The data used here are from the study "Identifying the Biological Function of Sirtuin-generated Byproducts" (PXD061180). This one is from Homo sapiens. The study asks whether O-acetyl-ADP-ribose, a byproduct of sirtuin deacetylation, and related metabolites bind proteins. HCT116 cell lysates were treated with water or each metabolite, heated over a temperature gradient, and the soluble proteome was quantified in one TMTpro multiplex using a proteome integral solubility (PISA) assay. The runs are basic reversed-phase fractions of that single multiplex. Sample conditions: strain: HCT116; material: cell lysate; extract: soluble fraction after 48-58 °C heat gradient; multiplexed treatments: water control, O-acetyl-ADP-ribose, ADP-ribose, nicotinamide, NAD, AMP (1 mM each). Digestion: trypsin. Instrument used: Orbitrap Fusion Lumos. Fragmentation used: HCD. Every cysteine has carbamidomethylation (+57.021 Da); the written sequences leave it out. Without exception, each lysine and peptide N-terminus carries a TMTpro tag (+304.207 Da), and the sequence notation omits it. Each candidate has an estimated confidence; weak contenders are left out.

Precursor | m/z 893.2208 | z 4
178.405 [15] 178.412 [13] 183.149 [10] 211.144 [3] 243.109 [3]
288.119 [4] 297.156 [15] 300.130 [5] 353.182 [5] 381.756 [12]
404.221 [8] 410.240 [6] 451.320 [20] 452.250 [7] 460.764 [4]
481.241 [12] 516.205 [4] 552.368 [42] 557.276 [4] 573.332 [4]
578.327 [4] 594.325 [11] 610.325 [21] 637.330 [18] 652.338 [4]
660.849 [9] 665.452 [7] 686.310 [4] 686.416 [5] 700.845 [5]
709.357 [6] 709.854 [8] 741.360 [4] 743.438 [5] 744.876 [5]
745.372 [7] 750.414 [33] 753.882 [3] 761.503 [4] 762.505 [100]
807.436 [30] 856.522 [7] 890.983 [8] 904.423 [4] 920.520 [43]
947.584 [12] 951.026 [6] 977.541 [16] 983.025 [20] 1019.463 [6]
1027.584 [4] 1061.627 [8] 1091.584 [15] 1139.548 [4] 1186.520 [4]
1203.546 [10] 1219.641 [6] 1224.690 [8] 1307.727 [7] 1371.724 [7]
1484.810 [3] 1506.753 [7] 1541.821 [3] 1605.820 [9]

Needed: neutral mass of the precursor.
3568.854 Da, from (m/z − 1.00728) × 4.

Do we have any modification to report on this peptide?
Yes (oxidation on M1 and oxidation on M20).

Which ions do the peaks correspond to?
451.320 (y1 +K); 552.368 (y2 +T); 665.452 (y3 +I); 762.505 (y4 +P); 381.756 (y4++); 947.584 (y6 +GQ); 1061.627 (y7 +N); 1224.690 (y8 +Y); 1371.724 (y9 +M(ox)); 1484.810 (y10 +I); 890.983 (y13++ +PAQ); 983.025 (y15++ +PS); 452.250 (b1 +M(ox)); 637.330 (b3 +GQ); 750.414 (b4 +L); 807.436 (b5 +G); 920.520 (b6 +L); 977.541 (b7 +G); 1091.584 (b8 +N); 1219.641 (b9 +Q); 1506.753 (b12 +TDA); 1605.820 (b13 +V); 1307.727 (y9-CH4SO); 951.026 (y15-CH4SO++); 573.332 (b3-CH4SO); 686.416 (b4-CH4SO); 743.438 (b5-CH4SO); 856.522 (b6-CH4SO); 1027.584 (b8-CH4SO); 1541.821 (b13-CH4SO); 183.149 (internal PI-CO); 211.144 (internal PI); 243.109 (internal NQ); 288.119 (internal TDA); 297.156 (internal PAQ); 300.130 (internal GNQ); 353.182 (internal PSPA); 410.240 (internal PAQI); 481.241 (internal PSPAQ); 557.276 (internal PAQIM(ox)); 594.325 (internal PSPAQI)

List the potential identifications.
{"M(ox)GQLGLGNQTDAVPSPAQIM(ox)YNGQPITK": "99%"}

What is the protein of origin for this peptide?
Protein RCC2 (RCC2, Q9P258), residues 231 to 258.

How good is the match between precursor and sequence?
Theoretical m/z 893.2201; mass error +0.7 ppm.

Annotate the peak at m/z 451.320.
Assignment for m/z 451.320: y1, i.e. the last residue (K), charge 1+.

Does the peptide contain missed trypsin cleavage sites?
No.